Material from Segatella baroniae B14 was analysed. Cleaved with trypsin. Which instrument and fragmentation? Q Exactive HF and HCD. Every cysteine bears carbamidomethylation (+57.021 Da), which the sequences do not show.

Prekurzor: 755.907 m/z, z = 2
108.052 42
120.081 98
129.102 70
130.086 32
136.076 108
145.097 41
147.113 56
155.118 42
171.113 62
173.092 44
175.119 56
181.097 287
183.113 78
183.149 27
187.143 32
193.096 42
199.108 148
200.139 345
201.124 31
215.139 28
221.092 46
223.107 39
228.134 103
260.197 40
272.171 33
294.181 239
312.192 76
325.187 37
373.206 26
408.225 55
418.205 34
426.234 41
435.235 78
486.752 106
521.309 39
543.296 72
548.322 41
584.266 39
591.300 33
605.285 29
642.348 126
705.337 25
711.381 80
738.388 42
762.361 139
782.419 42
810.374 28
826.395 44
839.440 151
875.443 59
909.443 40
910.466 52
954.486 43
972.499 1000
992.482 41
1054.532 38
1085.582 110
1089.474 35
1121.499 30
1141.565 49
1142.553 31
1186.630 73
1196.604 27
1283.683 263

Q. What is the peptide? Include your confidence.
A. NLPTLPIGNSDELK
Confidence in the match: 99%

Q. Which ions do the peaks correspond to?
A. {"129.102": "y(1)-H2O", "130.086": "y(1)-NH3", "147.113": "y(1)", "171.113": "internal-IG", "181.097": "internal-PT-H2O", "187.143": "internal-TL-CO", "199.108": "internal-PT", "200.139": "a(2)", "215.139": "internal-TL", "228.134": "b(2)", "260.197": "y(2)", "294.181": "internal-LPT-H2O", "312.192": "internal-LPT", "325.187": "b(3)", "408.225": "b(4)-H2O", "426.234": "b(4)", "486.752": "y(9)^2+", "521.309": "b(5)-H2O", "543.296": "y(10)^2+", "584.266": "internal-PIGNSD", "591.300": "y(5)", "642.348": "y(12)^2+", "705.337": "y(6)", "762.361": "y(7)", "875.443": "y(8)", "954.486": "y(9)-H2O", "972.499": "y(9)", "1085.582": "y(10)", "1186.630": "y(11)", "1283.683": "y(12)"}

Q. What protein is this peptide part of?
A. Probable periplasmic serine endoprotease DegP-like (htrA, D8DWJ3), residues 165 to 178.

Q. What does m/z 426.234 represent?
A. m/z 426.234 is b(4): the first 4 residues (NLPT), charge 1+.

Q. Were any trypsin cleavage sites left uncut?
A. No.